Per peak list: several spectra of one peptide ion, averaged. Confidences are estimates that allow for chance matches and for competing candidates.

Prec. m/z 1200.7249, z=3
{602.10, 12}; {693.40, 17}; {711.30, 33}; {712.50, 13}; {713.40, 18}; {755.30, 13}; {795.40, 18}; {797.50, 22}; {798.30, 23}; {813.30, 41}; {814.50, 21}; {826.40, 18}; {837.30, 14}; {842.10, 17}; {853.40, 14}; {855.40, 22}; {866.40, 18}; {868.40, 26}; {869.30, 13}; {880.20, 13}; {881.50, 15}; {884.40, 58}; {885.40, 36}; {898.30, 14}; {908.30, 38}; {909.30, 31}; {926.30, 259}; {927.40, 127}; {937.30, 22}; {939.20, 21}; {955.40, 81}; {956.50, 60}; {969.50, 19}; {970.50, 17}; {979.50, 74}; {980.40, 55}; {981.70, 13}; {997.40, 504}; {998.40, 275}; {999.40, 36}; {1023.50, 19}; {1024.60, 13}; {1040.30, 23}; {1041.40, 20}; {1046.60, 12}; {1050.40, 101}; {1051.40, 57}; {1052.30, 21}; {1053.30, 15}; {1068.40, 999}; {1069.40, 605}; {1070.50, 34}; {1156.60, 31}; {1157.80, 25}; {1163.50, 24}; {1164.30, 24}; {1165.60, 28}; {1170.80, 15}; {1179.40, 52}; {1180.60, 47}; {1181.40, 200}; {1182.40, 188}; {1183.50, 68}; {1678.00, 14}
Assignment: IITILVTATASSVGAAGIPAGGVLTLAIILEAVSLPVK
Certainty: 0.60
Peak assignments:
mz,ion
1068.40,y10
1069.40,y10+i
997.40,b10
998.40,b10+i
926.30,b9
1181.40,y11
1182.40,y11+i
927.40,b9+i
1050.40,y10-18
955.40,y9
956.50,y9+i
908.30,b9-18
1156.60,y25-18^2
868.40,y17^2
1163.50,y11-18
937.30,y9-18

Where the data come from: The sample comes from Rattus norvegicus. Peptides were fragmented with CID. Fragment m/z values are accurate only to about 0.5.